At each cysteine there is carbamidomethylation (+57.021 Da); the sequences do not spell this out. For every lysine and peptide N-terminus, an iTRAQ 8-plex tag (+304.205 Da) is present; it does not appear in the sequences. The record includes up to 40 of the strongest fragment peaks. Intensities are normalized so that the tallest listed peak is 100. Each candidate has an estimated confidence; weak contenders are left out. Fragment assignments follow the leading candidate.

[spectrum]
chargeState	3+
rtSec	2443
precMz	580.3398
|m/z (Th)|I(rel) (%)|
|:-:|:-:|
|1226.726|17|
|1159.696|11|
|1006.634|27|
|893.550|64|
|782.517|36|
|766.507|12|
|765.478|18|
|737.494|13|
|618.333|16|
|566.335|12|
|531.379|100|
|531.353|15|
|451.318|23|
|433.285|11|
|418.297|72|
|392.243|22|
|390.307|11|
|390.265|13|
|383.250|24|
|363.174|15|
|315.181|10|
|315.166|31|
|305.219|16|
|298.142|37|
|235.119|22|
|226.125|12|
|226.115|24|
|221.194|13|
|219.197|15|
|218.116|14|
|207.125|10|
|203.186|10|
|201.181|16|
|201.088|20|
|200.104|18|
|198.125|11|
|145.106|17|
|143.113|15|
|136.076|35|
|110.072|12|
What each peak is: 110.072 -> imm(H), 136.076 -> imm(Y), 200.104 -> y2-18, 201.088 -> y2-17, 207.125 -> int(PH-28), 218.116 -> y2, 235.119 -> int(PH), 298.142 -> y3-17, 315.166 -> y3, 363.174 -> int(PHQ), 383.250 -> b4^2, 418.297 -> b1, 531.379 -> b2, 893.550 -> b5, 1006.634 -> b6, 1226.726 -> b8
Peptide: LLPHQLYGVVPQA
Confidence in the match: secure
Modifications: only the fixed ones; Elemental formula: C75[13C]7H131N20[15N]O20; Calculated mass: 1738.0084 Da; Error: -6.2 ppm; Backbone bonds with an ion: 8 of 12; Species: Felis catus

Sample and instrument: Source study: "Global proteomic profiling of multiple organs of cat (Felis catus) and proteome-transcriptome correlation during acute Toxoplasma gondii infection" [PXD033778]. Taxonomy: Felis catus. Proteolysis was carried out with trypsin. Tandem mass spectra were obtained on TripleTOF 5600.